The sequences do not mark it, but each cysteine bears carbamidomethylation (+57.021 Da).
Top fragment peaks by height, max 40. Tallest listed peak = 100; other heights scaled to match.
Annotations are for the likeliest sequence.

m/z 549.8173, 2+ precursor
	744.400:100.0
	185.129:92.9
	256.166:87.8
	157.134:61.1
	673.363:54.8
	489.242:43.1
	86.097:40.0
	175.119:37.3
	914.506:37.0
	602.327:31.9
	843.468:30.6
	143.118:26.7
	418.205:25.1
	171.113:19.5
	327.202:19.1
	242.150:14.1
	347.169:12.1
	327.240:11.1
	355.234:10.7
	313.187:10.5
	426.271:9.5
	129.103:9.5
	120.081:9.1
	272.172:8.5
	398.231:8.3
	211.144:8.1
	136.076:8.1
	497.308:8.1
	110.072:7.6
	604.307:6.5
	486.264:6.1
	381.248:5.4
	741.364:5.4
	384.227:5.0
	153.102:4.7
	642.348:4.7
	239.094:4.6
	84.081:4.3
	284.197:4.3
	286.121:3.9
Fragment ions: {"y1": 175.12, "y3": 347.17, "y4": 418.21, "y5": 489.24, "y6": 602.33, "y7": 673.36, "y8": 744.40, "y9": 843.47, "y10": 914.51, "b2": 185.13, "b3": 256.17, "b4": 355.23, "b5": 426.27, "b6": 497.31, "a2": 157.13, "a4": 327.24, "AV-CO internal": 143.12, "AV internal": 171.11, "AVA internal": 242.15, "LAV internal": 284.20, "AVAA internal": 313.19, "AALA internal": 327.20, "L/I immonium": 86.10}
Plausible peptides:
- ALAVAALAAGDR: 0.99
Modifications: none; Error: +0.7 ppm; Backbone bonds with an ion: 9 of 11; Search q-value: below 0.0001; Source protein: Putatine short chain dehydrogenase/reductase (FRAAL5375, Q0REU7); Protein's organism: Frankia alni

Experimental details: The sample was sourced from Frankia alni ACN14a. The sample: strain: ACN14a. Protein cleavage by trypsin. Data were collected on Q Exactive.